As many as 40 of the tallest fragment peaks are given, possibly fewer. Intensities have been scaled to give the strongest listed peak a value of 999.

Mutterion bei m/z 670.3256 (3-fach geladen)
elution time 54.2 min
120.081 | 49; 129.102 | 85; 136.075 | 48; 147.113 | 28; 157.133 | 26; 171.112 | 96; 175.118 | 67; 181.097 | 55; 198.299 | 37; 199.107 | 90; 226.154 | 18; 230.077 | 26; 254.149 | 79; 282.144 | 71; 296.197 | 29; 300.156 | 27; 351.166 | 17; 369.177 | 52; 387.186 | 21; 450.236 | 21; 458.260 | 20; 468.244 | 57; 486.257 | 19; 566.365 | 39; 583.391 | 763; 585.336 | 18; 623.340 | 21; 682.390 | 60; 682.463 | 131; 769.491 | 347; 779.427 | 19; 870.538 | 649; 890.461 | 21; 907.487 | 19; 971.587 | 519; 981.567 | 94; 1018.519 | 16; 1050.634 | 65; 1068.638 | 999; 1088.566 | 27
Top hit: NDVC[+57.0215]SPGGTTIQGVYALEK, 90%
Chemical formula: C85H137N23O31S; Theoretical neutral mass: 2007.9572 Da; Error: -1.1 ppm; Bond coverage: 5 of 18; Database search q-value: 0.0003; Measured neutral mass: 2007.955 Da
Fragment annotation:
120.081 | 49 n/a; 129.102 | 85 y1-H2O; 136.075 | 48 imm Y; 147.113 | 28 y1; 157.133 | 26 n/a; 171.112 | 96 n/a; 175.118 | 67 n/a; 181.097 | 55 n/a; 198.299 | 37 n/a; 199.107 | 90 n/a; 226.154 | 18 n/a; 230.077 | 26 b2; 254.149 | 79 n/a; 282.144 | 71 n/a; 296.197 | 29 n/a; 300.156 | 27 n/a; 351.166 | 17 n/a; 369.177 | 52 n/a; 387.186 | 21 n/a; 450.236 | 21 n/a; 458.260 | 20 n/a; 468.244 | 57 n/a; 486.257 | 19 n/a; 566.365 | 39 n/a; 583.391 | 763 n/a; 585.336 | 18 n/a; 623.340 | 21 y5; 682.390 | 60 n/a; 682.463 | 131 n/a; 769.491 | 347 n/a; 779.427 | 19 y7; 870.538 | 649 n/a; 890.461 | 21 n/a; 907.487 | 19 y8; 971.587 | 519 n/a; 981.567 | 94 n/a; 1018.519 | 16 n/a; 1050.634 | 65 n/a; 1068.638 | 999 n/a; 1088.566 | 27 n/a
Likely co-fragmented peptide: GTLPTTSVPVVLR (2+), giving 175.118 -> y1 | 583.391 -> y5 | 682.463 -> y6 | 769.491 -> y7 | 870.538 -> y8 | 971.587 -> y9 | 1068.638 -> y10

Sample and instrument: The biological source of the sample is Schistosoma mansoni. Sample details: material: esophageal fragment of adult worm; time: adult, 45 days after mouse infection. Proteolysis: trypsin. Instrument | Q Exactive HF.